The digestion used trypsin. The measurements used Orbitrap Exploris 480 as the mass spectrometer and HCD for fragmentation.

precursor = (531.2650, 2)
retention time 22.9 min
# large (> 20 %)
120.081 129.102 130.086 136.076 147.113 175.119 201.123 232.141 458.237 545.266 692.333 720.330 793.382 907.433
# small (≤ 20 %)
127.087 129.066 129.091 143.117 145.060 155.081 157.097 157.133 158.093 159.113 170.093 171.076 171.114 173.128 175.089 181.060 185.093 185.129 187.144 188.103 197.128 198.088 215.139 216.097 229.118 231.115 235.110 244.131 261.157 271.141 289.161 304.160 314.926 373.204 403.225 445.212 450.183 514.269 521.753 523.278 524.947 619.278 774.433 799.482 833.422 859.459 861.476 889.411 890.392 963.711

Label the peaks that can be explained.
y1	175.119
y2	289.161
y5	619.278
y6	720.330
b2	229.118
y1-NH3	158.093
a2	201.123

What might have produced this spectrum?
1) DLLTQSDNR - 98%

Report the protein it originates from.
ADP-ribosylation factor GTPase-activating protein AGD12 (AGD12, Q9FVJ3), residues 20 to 28; it is shared, with other genes numbering 1.

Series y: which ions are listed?
y1, y2, y5 and y6.